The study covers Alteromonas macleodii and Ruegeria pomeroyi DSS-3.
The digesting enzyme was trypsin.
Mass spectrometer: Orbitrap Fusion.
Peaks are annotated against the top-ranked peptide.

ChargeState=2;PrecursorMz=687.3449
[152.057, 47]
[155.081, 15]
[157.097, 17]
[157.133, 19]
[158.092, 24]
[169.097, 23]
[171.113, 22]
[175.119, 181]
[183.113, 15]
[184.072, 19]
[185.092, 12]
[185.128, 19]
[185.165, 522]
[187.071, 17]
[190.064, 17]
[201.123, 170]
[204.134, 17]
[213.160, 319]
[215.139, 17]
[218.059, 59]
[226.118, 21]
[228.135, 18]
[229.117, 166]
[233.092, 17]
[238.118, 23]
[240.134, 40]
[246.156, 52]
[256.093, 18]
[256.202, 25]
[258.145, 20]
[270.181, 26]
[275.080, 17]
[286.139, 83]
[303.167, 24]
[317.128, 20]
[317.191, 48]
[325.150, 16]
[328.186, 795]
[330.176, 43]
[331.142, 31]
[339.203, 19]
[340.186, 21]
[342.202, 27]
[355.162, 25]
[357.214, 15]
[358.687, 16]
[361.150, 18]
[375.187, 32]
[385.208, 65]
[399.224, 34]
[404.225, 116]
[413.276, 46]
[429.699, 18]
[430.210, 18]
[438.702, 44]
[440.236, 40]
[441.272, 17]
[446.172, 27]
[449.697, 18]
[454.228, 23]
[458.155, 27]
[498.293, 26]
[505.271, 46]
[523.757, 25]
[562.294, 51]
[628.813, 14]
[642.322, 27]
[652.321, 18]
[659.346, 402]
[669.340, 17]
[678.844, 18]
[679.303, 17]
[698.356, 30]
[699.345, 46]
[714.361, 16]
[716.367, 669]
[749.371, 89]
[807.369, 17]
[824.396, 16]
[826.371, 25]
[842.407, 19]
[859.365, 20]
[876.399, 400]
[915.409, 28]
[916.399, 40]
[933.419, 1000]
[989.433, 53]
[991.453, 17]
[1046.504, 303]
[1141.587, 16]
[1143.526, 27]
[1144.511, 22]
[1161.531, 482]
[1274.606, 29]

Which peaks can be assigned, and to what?
933.419 = y10, 328.186 = b3, 716.367 = y8, 185.165 = a2, 1161.531 = y12, 659.346 = y7, 876.399 = y9, 213.160 = b2, 1046.504 = y11, 175.119 = y1, 201.123 = internal LD-28, 229.117 = internal LD, 404.225 = y4, 286.139 = internal DLG, 218.059 = internal GC(+57.02), 246.156 = y2, 562.294 = y6, 317.191 = y3, 505.271 = y5, 413.276 = a4, 699.345 = y8-17, 438.702 = y9^2+, 330.176 = y7^2+, 916.399 = y10-17, 399.224 = internal LDLG, 331.142 = internal LGC(+57.02), 698.356 = y8-18, 1274.606 = y13, 915.409 = y10-18, 1143.526 = y12-18, 342.202 = internal LDL, 446.172 = internal DLGC(+57.02), 642.322 = y7-17, 498.293 = b5, 523.757 = y11^2+, 158.092 = y1-17, 171.113 = internal LG, 1144.511 = y12-17, 859.365 = y9-17, 429.699 = y9-18^2+, 190.064 = internal GC(+57.02)-28, 441.272 = b4, 275.080 = internal GC(+57.02)G, 358.687 = y8^2+, 155.081 = internal GP

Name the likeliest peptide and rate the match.
VLDLGC(+57.02)GPGTSAAR
Conf.: 0.99

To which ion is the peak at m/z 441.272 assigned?
The annotation at m/z 441.272 is b4, which stands for the first 4 residues (VLDL), charge 1+.

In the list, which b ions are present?
b2, b3, b4 and b5.